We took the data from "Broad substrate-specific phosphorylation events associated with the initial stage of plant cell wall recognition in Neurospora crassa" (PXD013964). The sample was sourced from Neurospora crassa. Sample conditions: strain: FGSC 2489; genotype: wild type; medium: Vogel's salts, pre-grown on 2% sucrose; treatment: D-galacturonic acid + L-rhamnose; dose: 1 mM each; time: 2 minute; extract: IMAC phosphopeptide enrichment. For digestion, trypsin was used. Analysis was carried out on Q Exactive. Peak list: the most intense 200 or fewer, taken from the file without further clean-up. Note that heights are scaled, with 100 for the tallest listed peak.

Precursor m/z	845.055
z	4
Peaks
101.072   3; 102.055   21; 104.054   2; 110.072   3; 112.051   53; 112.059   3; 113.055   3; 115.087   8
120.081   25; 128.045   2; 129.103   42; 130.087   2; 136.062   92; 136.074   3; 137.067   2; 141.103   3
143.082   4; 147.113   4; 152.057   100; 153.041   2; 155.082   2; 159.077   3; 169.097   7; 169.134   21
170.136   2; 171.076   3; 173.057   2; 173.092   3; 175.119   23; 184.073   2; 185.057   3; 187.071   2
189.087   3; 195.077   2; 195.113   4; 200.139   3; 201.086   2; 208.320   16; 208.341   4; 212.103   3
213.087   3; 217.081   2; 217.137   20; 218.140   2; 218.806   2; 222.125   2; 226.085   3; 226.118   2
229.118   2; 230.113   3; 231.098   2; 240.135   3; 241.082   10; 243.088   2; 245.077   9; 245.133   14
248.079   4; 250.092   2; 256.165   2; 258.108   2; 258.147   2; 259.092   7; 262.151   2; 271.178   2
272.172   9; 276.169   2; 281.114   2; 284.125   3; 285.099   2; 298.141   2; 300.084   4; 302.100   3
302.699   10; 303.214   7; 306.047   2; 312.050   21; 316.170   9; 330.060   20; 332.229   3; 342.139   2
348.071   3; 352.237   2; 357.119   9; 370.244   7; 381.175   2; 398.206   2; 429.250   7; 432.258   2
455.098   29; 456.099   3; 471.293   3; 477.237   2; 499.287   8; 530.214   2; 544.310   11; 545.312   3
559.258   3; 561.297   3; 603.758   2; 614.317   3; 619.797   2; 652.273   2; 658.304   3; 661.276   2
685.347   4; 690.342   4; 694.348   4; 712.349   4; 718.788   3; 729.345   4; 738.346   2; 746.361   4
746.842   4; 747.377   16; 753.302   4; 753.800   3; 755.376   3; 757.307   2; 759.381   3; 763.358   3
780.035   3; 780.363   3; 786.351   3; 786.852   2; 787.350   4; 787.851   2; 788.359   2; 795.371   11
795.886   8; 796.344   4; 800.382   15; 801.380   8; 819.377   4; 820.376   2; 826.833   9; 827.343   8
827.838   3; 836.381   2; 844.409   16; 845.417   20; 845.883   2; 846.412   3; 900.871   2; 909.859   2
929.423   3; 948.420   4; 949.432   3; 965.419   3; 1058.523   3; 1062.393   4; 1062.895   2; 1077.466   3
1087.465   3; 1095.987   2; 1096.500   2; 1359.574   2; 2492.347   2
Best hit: AAKVEDADEEGDDS(+79.97)DFS(+79.97)DDEEEEEEEKR - secure, 99%
Modifications: phosphorylation on S14 and phosphorylation on S17
Formula: C127H191N33O71P2
Calculated mass: 3376.1825 Da
Share of listed intensity explained: 18%
Source protein: Chaperone dnaK (NCU00692, Q7SHW2)
Species: Neurospora crassa
Assignments: 102.055 imm(E) | 115.087 a_2 | 120.081 imm(F) | 143.082 b_2 | 175.119 y_1 | 271.178 b_3 | 303.214 y_2 | 352.237 b_4-H2O | 370.244 b_4 | 432.258 y_3 | 471.293 a_5 | 499.287 b_5 | 561.297 y_4 | 603.758 y_9++ | 614.317 b_6 | 652.273 y_10-H2O++ | 661.276 y_10++ | 685.347 b_7 | 690.342 y_5 | 718.788 y_11++ | 753.302 y_12-H3PO4++ | 753.800 y_12-H3PO4++ iso1 | 800.382 b_8 | 801.380 b_8 iso1 | 819.377 y_6 | 820.376 y_6 iso1 | 826.833 y_13-H3PO4++ | 929.423 b_9 | 948.420 y_7 | 1077.466 y_8